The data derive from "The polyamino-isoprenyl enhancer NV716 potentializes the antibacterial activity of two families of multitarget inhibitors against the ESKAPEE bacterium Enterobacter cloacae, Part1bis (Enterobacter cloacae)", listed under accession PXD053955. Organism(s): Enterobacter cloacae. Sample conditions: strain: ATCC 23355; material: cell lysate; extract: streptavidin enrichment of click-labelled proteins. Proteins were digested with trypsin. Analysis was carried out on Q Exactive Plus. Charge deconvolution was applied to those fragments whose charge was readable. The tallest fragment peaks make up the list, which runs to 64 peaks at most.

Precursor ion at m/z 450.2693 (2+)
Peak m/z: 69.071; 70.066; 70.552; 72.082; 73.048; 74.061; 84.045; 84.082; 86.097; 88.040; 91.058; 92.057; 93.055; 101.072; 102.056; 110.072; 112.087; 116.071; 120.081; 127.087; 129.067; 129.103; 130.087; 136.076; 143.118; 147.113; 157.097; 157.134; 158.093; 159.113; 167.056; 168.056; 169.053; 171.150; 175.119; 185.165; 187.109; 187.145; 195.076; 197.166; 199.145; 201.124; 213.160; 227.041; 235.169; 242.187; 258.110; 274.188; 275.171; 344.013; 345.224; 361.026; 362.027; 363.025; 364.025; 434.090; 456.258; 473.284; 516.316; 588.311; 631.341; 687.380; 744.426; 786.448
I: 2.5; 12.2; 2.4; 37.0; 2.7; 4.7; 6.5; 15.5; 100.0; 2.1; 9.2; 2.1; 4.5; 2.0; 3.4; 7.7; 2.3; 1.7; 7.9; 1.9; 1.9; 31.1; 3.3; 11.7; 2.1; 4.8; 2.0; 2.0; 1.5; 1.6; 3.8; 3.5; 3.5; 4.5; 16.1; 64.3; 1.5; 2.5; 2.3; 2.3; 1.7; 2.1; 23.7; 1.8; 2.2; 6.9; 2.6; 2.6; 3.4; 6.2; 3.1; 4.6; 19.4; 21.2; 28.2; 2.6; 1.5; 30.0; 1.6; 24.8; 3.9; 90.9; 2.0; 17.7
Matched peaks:
ion	m/z
immonium L/I	86.097
y6	687.380
a2	185.165
immonium V	72.082
y4	473.284
y5	588.311
b2	213.160
y7	786.448
y1	175.119
immonium Q-NH3	84.045
internal VV-CO	171.150
y3	345.224
y2	274.188
immonium R-NH3	112.087
immonium D	88.040
immonium Q	101.072
internal VV	199.145
y1-NH3	158.093
y4-NH3	456.258
Peptide call: IVVDQAVR
Posterior probability: 99%
Other possibilities: none
Modified residues: none | Molecular formula: C39H70N12O12 | Monoisotopic mass: 898.5236 Da | Mass error: +0.5 ppm | Matched intensity: 62% | Cleavages seen: 7 of 7 | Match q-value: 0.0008 | From protein: Chromosome partition protein MukF (mukF, A0A6S5JVX3) | Protein's organism: Enterobacter cloacae